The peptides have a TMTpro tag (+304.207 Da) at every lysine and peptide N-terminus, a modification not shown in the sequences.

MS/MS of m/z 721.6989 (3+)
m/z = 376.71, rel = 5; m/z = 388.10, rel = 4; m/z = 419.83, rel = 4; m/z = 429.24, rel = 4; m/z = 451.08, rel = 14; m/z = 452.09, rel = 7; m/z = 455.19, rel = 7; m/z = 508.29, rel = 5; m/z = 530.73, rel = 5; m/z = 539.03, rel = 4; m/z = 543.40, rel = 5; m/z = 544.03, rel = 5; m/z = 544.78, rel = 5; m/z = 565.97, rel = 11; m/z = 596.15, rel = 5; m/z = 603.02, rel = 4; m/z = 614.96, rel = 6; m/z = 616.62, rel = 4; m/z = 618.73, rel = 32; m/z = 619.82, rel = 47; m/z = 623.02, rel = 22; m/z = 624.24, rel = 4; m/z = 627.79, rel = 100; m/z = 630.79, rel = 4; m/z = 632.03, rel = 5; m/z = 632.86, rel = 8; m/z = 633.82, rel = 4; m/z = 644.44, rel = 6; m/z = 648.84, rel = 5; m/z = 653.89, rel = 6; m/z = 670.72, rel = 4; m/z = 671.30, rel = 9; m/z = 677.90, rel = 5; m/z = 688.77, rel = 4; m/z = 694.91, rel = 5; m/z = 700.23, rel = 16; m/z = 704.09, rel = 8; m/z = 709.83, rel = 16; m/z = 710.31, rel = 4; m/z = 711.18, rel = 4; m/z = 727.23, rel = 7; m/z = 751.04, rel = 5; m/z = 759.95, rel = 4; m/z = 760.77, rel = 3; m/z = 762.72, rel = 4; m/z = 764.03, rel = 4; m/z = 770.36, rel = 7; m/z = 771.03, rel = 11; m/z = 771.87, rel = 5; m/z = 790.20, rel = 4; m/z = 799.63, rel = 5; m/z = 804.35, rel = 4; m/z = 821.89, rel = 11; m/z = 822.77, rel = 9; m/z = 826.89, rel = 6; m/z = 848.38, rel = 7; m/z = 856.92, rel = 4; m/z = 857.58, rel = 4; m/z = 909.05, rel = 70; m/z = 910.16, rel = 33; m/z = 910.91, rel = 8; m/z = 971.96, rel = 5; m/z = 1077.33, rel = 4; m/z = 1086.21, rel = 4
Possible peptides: {"FALDASPANDM(+15.99)SGDK": "very strong"}
Molecular formula: C80[13C]14H149N19[15N]4O32S
Precursor mass error: -2.9 ppm
Intensity explained: 49%
Bond coverage: 7 of 14
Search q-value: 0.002
Observed mass: 2162.075 Da
Residues whose order the peaks leave open: F1-D4, P7-A8, N9-S12
Ion assignments: y1 451.08; y2 565.97; y3 623.02; y7 1086.21; y9(2+) 627.79; y10(2+) 671.30; b4 751.04; b6 909.05; b8 1077.33; b12(2+) 771.03; y9-18(2+) 618.73; b6 13C 910.16

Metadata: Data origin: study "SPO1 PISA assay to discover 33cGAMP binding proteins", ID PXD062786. The sample material stems from Bacillus phage SPO1. Proteins were proteolysed with trypsin. Spectra were acquired by CID fragmentation; the instrument was Orbitrap Eclipse. Fragment masses are of low resolution, good to about 0.5 m/z.